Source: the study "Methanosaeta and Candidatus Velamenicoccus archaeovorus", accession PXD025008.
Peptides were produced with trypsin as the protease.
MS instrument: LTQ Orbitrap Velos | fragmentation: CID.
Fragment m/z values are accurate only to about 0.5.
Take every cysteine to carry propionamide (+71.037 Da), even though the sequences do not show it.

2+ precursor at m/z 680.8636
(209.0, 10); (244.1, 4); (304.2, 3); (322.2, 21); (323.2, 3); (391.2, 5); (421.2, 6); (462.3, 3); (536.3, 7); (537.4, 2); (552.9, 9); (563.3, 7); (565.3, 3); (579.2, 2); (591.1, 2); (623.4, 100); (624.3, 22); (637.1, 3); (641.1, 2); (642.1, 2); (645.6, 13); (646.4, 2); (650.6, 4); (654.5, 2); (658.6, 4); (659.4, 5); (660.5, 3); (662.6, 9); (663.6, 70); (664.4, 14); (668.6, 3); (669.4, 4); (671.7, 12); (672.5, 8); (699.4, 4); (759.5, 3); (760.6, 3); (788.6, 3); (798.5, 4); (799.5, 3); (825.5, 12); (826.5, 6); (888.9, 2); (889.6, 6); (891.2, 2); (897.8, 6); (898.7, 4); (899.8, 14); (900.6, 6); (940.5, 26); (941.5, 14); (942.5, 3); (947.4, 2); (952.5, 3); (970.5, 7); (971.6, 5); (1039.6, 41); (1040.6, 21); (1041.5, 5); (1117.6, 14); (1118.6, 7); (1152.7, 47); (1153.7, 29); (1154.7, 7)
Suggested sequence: AHLVDYVTAFPK, confident
Modified residues: none | Precursor error: -4.4 ppm | Intensity explained: 50% | Cleavages seen: 10 of 11 | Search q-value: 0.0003 | Precursor neutral mass: 1359.713 Da
Ion assignments: 244.1 [y2+], 391.2 [y3+], 462.3 [y4+], 563.3 [y5+], 662.6 [y6+], 825.5 [y7+], 940.5 [y8+], 1039.6 [y9+], 1152.7 [y10+], 645.6 [y11++], 209.0 [b2+], 322.2 [b3+], 421.2 [b4+], 536.3 [b5+], 699.4 [b6+], 798.5 [b7+], 970.5 [b9+], 1117.6 [b10+], 304.2 [b3-H2O+], 952.5 [b9-H2O+], 671.7 [precursor-H2O++], 537.4 [b5+ iso1], 799.5 [b7+ iso1], 826.5 [y7+ iso1], 941.5 [y8+ iso1], 971.6 [b9+ iso1], 1040.6 [y9+ iso1], 1118.6 [b10+ iso1], 1153.7 [y10+ iso1]